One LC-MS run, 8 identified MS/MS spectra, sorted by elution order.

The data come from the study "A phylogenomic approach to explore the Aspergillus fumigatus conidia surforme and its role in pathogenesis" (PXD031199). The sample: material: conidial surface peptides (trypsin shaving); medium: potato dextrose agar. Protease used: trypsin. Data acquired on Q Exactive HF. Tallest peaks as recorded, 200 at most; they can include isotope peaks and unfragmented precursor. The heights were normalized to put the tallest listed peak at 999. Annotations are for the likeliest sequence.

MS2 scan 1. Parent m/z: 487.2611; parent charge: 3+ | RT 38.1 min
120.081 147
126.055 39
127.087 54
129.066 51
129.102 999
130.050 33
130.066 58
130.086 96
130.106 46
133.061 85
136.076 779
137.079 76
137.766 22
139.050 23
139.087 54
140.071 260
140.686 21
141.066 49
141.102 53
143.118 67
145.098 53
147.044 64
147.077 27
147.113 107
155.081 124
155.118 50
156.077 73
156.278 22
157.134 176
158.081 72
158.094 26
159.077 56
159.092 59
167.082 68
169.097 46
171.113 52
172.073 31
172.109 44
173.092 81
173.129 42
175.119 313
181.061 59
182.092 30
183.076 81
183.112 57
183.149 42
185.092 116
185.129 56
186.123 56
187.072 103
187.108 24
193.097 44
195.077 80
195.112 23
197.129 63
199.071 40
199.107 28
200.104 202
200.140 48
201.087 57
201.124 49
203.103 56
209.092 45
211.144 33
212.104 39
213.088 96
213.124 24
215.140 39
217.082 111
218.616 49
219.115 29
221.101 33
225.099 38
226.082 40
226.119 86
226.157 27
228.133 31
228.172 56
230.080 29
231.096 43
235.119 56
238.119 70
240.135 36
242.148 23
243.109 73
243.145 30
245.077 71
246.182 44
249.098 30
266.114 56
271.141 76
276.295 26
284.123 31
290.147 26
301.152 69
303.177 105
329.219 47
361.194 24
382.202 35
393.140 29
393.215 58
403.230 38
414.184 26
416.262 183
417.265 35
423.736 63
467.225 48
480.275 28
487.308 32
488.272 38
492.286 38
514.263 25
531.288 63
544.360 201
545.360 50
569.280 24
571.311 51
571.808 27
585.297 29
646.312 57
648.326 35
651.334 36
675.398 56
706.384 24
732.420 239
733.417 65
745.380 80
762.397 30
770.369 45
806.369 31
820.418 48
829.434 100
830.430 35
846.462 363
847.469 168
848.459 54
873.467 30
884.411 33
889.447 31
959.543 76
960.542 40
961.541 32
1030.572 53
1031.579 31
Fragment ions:
175.119 → y1
303.177 → y2
416.262 → y3
544.360 → y4
675.398 → y5
732.420 → y6
846.462 → y7
423.736 → y7(2+)
959.543 → y8
480.275 → y8(2+)
1030.572 → y9
231.096 → b2
158.094 → y1-NH3
829.434 → y7-NH3
571.311 → y10-NH3(2+)
213.088 → b2-H2O
284.123 → b3-H2O
203.103 → a2
271.141 → int(AQA)
301.152 → int(TAQ)
417.265 → y3 M+1
545.360 → y4 M+1
571.808 → y10-NH3(2+) M+1
733.417 → y6 M+1
830.430 → y7-NH3 M+1
847.469 → y7 M+1
960.542 → y8 M+1
961.541 → y8 M+2
1031.579 → y9 M+1
What it could be:
#1 ETAQAINGMKLQR (0.99)
Mods: none; Chemical formula: C60H106N20O20S; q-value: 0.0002; Residues the ladder does not order: E1-T2, A3-Q4

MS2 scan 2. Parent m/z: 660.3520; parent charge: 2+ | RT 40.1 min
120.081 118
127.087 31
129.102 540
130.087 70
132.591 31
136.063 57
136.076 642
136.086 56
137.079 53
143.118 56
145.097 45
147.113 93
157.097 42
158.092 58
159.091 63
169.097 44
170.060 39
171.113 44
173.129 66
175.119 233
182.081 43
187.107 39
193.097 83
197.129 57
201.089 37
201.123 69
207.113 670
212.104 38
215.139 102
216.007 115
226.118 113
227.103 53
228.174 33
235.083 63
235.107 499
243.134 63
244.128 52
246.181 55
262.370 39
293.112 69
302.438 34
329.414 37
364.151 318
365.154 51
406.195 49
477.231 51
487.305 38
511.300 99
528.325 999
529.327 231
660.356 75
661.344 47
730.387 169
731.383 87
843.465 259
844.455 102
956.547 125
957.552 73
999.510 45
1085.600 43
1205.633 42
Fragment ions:
175.119 → y1
528.325 → y4
730.387 → y6
843.465 → y7
956.547 → y8
1085.600 → y9
235.107 → b2
364.151 → b3
477.231 → b4
158.092 → y1-NH3
511.300 → y4-NH3
207.113 → a2
660.356 → parent(2+)
173.129 → int(LS-CO)
201.123 → int(LS)
215.139 → int(EI-CO)
226.118 → int(PQ)
243.134 → int(EI)
293.112 → int(YE)
406.195 → int(YEI)
136.076 → Y immonium
137.079 → Y immonium M+1
365.154 → b3 M+1
529.327 → y4 M+1
957.552 → y8 M+1
What it could be:
#1 AYEILSDPQKR (0.99)
Mods: none; Chemical formula: C58H94N16O19; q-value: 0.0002; Residues the ladder does not order: A1-Y2, S6-D7, P8-K10

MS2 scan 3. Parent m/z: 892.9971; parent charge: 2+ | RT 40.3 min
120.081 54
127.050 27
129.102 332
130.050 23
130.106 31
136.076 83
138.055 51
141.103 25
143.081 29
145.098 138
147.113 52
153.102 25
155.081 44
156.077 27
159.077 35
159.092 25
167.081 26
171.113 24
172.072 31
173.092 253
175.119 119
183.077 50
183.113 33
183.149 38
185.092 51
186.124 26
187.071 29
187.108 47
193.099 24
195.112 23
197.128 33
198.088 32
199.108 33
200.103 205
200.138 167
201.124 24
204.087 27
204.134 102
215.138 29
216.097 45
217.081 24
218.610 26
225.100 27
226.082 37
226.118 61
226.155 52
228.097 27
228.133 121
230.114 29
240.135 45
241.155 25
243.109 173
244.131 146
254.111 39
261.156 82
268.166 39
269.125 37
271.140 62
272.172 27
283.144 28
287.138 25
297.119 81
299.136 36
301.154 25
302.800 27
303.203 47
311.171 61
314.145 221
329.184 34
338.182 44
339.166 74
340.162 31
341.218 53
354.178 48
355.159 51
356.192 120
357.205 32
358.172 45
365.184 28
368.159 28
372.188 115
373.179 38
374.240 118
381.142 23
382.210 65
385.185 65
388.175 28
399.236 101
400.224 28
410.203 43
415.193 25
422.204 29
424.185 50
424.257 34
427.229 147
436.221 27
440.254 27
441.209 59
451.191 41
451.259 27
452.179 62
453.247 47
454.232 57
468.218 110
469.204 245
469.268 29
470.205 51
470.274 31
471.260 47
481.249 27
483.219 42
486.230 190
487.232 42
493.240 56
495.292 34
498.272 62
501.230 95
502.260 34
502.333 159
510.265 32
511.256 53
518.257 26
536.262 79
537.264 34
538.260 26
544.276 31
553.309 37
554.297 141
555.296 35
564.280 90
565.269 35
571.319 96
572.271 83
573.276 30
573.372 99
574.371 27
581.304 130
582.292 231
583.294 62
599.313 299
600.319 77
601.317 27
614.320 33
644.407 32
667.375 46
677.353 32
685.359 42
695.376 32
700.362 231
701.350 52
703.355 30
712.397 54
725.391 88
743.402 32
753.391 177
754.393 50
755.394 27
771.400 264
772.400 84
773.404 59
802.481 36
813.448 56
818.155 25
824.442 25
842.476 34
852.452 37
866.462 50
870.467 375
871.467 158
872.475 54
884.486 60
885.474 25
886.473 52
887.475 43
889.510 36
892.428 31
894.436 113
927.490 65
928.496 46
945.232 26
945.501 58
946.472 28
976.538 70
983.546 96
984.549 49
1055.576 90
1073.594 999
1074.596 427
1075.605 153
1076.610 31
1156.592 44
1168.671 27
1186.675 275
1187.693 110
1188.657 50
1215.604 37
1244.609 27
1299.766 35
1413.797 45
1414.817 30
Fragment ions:
147.113 → y1
204.134 → y2
303.203 → y3
374.240 → y4
502.333 → y5
573.372 → y6
644.407 → y7
802.481 → y9
889.510 → y10
976.538 → y11
1073.594 → y12
1186.675 → y13
1299.766 → y14
1413.797 → y15
842.476 → y18(2+)
173.092 → b2
244.131 → b3
372.188 → b4
486.230 → b5
599.313 → b6
712.397 → b7
129.102 → y1-H2O
186.124 → y2-H2O
187.108 → y2-NH3
1055.576 → y12-H2O
1168.671 → y13-H2O
155.081 → b2-H2O
226.118 → b3-H2O
354.178 → b4-H2O
355.159 → b4-NH3
468.218 → b5-H2O
469.204 → b5-NH3
581.304 → b6-H2O
582.292 → b6-NH3
695.376 → b7-NH3
145.098 → a2
571.319 → a6
884.486 → parent-NH3(2+)
143.081 → int(AA)
159.077 → int(TG)
167.081 → int(PS-H2O)
171.113 → int(AV)
185.092 → int(PS)
200.103 → int(AQ)
200.138 → int(AK)
228.133 → int(NI)
230.114 → int(TGA)
243.109 → int(QN)
271.140 → int(AAQ)
314.145 → int(AQN)
341.218 → int(NII)
356.192 → int(QNI)
385.185 → int(AAQN)
427.229 → int(AQNI)
501.230 → int(PSSTGA)
130.106 → y1-H2O M+1
470.205 → b5-NH3 M+1
487.232 → b5 M+1
574.371 → y6 M+1
583.294 → b6-NH3 M+1
600.319 → b6 M+1
601.317 → b6 M+2
1074.596 → y12 M+1
1075.605 → y12 M+2
1076.610 → y12 M+3
What it could be:
#1 TAAQNIIPSSTGAAKAVGK (0.99)
Mods: none; Chemical formula: C76H133N23O26; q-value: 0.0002; Residues the ladder does not order: T11-G12

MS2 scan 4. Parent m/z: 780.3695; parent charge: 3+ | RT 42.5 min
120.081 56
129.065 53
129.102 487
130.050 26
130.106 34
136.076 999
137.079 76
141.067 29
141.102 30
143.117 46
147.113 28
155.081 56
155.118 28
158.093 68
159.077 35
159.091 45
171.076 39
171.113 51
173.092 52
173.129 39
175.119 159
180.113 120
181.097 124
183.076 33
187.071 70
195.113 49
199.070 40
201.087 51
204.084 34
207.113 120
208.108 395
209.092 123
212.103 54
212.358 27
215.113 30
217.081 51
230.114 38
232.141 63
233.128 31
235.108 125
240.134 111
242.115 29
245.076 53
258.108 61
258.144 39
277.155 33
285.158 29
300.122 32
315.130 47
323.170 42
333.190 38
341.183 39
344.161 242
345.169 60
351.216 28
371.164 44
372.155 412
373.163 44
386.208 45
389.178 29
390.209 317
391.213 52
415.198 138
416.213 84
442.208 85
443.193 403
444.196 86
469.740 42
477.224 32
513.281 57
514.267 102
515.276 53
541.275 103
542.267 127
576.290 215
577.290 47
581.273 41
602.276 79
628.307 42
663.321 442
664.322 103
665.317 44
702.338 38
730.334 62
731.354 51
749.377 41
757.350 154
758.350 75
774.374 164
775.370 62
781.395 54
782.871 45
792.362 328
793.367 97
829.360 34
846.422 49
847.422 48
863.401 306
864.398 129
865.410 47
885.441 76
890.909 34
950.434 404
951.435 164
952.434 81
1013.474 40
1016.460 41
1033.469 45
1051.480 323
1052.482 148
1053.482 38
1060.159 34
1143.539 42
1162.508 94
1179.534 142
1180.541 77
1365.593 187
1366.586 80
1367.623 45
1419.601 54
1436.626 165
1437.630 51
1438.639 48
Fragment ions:
175.119 → y1
232.141 → y2
333.190 → y3
390.209 → y4
576.290 → y5
663.321 → y6
792.362 → y7
863.401 → y8
950.434 → y9
1051.480 → y10
1179.534 → y11
1365.593 → y13
782.871 → y15(2+)
890.909 → y17(2+)
389.178 → b3
774.374 → b15(2+)
158.093 → y1-NH3
215.113 → y2-NH3
1033.469 → y10-H2O
1162.508 → y11-NH3
581.273 → y11-H2O(2+)
1419.601 → y14-NH3
208.108 → b2-H2O
209.092 → b2-NH3
372.155 → b3-NH3
442.208 → b4-H2O
443.193 → b4-NH3
541.275 → b5-H2O
542.267 → b5-NH3
628.307 → b6-H2O
757.350 → b7-H2O
885.441 → b8-H2O
1143.539 → b11-NH3
730.334 → b14-NH3(2+)
129.065 → int(AG)
141.067 → int(SA-H2O)
143.117 → int(AV-CO)
159.077 → int(SA)
171.113 → int(AV)
173.092 → int(AE-CO)
183.076 → int(AE-H2O)
187.071 → int(GE)
199.070 → int(SE-H2O)
201.087 → int(AE)
207.113 → int(YA-CO)
212.103 → int(QT-H2O)
217.081 → int(SE)
230.114 → int(QT)
235.108 → int(YA)
240.134 → int(EK-H2O)
258.108 → int(EQ)
258.144 → int(EK)
315.130 → int(GEQ)
416.213 → int(SEKA)
136.076 → Y immonium
159.091 → W immonium
137.079 → Y immonium M+1
391.213 → y4 M+1
444.196 → b4-NH3 M+1
577.290 → y5 M+1
664.322 → y6 M+1
758.350 → b7-H2O M+1
793.367 → y7 M+1
864.398 → y8 M+1
951.435 → y9 M+1
952.434 → y9 M+2
1052.482 → y10 M+1
1053.482 → y10 M+2
1180.541 → y11 M+1
1366.586 → y13 M+1
What it could be:
#1 QPYAVSEKAGEQTSAESWGTGR (0.99)
Mods: none; Chemical formula: C99H151N29O37; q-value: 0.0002; Residues the ladder does not order: Q1-Y3, A4-V5, S6-E7, K8-A9, G10-E11

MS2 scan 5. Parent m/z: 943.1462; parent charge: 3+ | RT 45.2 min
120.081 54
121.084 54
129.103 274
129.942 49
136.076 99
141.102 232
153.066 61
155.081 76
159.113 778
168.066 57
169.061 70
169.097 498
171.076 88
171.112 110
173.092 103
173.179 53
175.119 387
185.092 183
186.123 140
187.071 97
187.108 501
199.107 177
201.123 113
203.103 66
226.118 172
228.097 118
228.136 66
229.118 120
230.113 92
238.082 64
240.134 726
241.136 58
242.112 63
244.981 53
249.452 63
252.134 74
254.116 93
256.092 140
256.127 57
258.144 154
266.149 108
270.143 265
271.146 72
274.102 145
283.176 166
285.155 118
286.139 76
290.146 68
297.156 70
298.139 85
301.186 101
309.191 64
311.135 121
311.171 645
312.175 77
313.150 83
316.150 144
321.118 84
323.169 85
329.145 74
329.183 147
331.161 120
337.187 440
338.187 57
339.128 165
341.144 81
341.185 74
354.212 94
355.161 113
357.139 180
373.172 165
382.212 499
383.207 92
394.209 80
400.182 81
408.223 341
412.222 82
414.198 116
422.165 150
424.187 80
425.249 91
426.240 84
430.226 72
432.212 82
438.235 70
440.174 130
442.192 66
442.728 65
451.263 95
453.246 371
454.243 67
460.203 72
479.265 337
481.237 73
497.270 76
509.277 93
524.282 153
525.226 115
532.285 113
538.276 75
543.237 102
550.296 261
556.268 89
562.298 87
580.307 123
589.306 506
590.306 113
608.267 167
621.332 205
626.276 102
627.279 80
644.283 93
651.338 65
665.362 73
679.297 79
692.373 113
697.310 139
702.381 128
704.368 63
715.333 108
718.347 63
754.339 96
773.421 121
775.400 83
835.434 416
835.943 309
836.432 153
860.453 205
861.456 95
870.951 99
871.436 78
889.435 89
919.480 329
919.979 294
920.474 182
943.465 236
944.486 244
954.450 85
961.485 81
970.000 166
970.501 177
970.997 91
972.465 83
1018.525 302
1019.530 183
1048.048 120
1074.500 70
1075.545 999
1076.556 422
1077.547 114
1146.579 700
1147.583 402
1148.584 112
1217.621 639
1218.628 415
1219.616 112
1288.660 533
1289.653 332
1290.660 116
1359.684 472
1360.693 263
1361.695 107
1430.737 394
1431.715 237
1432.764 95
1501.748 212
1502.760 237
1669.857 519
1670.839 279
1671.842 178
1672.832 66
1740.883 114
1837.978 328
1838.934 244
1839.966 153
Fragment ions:
175.119 → y1
290.146 → y2
532.285 → y5
589.306 → y6
702.381 → y7
773.421 → y8
860.453 → y9
1018.525 → y11
1075.545 → y12
538.276 → y12(2+)
1146.579 → y13
1217.621 → y14
1288.660 → y15
1359.684 → y16
1430.737 → y17
1501.748 → y18
1669.857 → y20
835.434 → y20(2+)
1740.883 → y21
870.951 → y21(2+)
1837.978 → y22
919.480 → y22(2+)
970.000 → y23(2+)
1048.048 → y25(2+)
187.108 → b2
316.150 → b3
373.172 → b4
460.203 → b5
889.435 → b10
961.485 → y23-NH3(2+)
1219.616 → y29-NH3(2+)
169.097 → b2-H2O
298.139 → b3-H2O
355.161 → b4-H2O
442.192 → b5-H2O
543.237 → b6-H2O
644.283 → b7-H2O
715.333 → b8-H2O
972.465 → b11-H2O
159.113 → a2
155.081 → int(TA-H2O)
169.061 → int(EG-H2O)
171.112 → int(IG)
173.092 → int(TA)
185.092 → int(TT-H2O)
186.123 → int(GK)
187.071 → int(EG)
199.107 → int(TP)
201.123 → int(VT)
203.103 → int(TT)
228.136 → int(AGV)
229.118 → int(VE)
230.113 → int(TAG)
240.134 → int(APA)
252.134 → int(TPA-H2O)
256.092 → int(EGS-H2O)
258.144 → int(GVT)
266.149 → int(PAP)
270.143 → int(TPA)
274.102 → int(EGS)
285.155 → int(AAAA)
286.139 → int(VEG)
311.171 → int(APAA)
329.183 → int(TAGV)
331.161 → int(TTAG)
337.187 → int(PAPA)
408.223 → int(PAPAA)
453.246 → int(PAAAAA)
241.136 → int(APA) M+1
271.146 → int(TPA) M+1
312.175 → int(APAA) M+1
338.187 → int(PAPA) M+1
590.306 → y6 M+1
835.943 → y20(2+) M+1
861.456 → y9 M+1
919.979 → y22(2+) M+1
920.474 → y22(2+) M+2
970.501 → y23(2+) M+1
970.997 → y23(2+) M+2
1019.530 → y11 M+1
1076.556 → y12 M+1
1147.583 → y13 M+1
1148.584 → y13 M+2
1218.628 → y14 M+1
1289.653 → y15 M+1
1290.660 → y15 M+2
1360.693 → y16 M+1
1361.695 → y16 M+2
1502.760 → y18 M+1
What it could be:
#1 SVEGSTTAGVTPAPAAAAAAAGGTSAIGGGKDR (0.99)
Mods: none; Chemical formula: C116H195N37O45; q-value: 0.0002; Residues the ladder does not order: S1-V2, T6-A8, G9-V10, P14-A15, G23-T24, G29-K31

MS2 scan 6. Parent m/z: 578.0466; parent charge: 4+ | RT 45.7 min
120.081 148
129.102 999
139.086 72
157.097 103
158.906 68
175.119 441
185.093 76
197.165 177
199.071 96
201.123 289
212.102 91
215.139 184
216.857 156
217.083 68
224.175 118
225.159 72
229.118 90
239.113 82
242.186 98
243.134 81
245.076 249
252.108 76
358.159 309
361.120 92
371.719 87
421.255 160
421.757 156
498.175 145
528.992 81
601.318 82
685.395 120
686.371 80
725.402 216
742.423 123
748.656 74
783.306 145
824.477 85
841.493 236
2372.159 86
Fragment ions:
175.119 → y1
742.423 → y6
371.719 → y6(2+)
841.493 → y7
421.255 → y7(2+)
601.318 → y10(2+)
242.186 → b2
686.371 → b6
725.402 → y6-NH3
824.477 → y7-NH3
224.175 → b2-H2O
225.159 → b2-NH3
358.159 → int(LED)
361.120 → int(NMD)
498.175 → int(HNMD)
421.757 → y7(2+) M+1
What it could be:
#1 KLEDLSPSTHNMDVPNVTRR (0.90)
Mods: none; Chemical formula: C96H161N31O33S; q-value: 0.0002; Residues the ladder does not order: K1-L2, E3-S6, P7-H10, N11-D13, P15-R19

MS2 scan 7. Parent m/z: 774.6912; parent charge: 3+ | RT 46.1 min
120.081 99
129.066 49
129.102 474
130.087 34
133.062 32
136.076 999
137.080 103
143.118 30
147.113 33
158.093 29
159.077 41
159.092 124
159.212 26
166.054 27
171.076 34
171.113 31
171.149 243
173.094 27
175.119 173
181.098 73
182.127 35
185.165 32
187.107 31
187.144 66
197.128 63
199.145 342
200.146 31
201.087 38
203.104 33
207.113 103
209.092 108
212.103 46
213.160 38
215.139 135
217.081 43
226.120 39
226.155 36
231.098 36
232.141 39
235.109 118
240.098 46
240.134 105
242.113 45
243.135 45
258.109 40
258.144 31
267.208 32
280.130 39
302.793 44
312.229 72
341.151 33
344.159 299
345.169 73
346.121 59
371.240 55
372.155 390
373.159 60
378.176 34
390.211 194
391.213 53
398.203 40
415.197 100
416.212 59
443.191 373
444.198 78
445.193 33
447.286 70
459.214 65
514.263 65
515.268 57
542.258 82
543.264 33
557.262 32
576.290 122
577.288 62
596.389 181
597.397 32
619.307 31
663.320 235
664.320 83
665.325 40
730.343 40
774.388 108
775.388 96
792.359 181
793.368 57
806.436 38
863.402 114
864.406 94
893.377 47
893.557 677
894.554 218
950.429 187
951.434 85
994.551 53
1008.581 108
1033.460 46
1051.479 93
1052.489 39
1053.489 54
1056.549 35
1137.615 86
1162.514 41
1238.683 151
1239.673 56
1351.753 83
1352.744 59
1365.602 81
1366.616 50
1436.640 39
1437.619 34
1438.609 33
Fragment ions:
175.119 → y1
232.141 → y2
390.211 → y4
576.290 → y5
663.320 → y6
792.359 → y7
863.402 → y8
950.429 → y9
1051.479 → y10
1365.602 → y13
1436.640 → y14
209.092 → b2
372.155 → b3
443.191 → b4
542.258 → b5
730.343 → b14(2+)
158.093 → y1-NH3
280.130 → y5-NH3(2+)
1033.460 → y10-H2O
1162.514 → y11-NH3
181.098 → a2
344.159 → a3
415.197 → a4
514.263 → a5
129.066 → int(AG)
143.118 → int(AV-CO)
159.077 → int(SA)
171.113 → int(AV)
173.094 → int(AE-CO)
187.107 → int(VS)
201.087 → int(AE)
207.113 → int(YA-CO)
217.081 → int(SE)
235.109 → int(YA)
240.098 → int(EQ-H2O)
240.134 → int(EK-H2O)
258.109 → int(EQ)
258.144 → int(EK)
416.212 → int(SEKA)
136.076 → Y immonium
159.092 → W immonium
137.080 → Y immonium M+1
373.159 → b3 M+1
391.213 → y4 M+1
444.198 → b4 M+1
543.264 → b5 M+1
577.288 → y5 M+1
664.320 → y6 M+1
665.325 → y6 M+2
793.368 → y7 M+1
864.406 → y8 M+1
951.434 → y9 M+1
1052.489 → y10 M+1
1366.616 → y13 M+1
What it could be:
#1 [Gln->pyro-Glu]-QPYAVSEKAGEQTSAESWGTGR (0.99)
Mods: cyclisation to pyroglutamate on the N-terminus; Chemical formula: C99H148N28O37; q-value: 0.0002; Residues the ladder does not order: Q1-P2, S6-K8, G10-Q12, G19-T20

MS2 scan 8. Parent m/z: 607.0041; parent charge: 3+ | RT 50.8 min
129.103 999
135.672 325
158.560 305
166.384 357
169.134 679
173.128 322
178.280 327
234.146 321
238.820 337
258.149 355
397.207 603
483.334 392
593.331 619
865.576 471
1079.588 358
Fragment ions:
234.146 → y2
397.207 → y3
593.331 → y5
1079.588 → y10
483.334 → b5
129.103 → y1-H2O
What it could be:
#1 AAKVLEQLSGQTPVYSK (0.90)
Mods: none; Chemical formula: C81H135N21O26; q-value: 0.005; Residues the ladder does not order: A1-L5, E6-Q7, L8-T12, P13-V14, S16-K17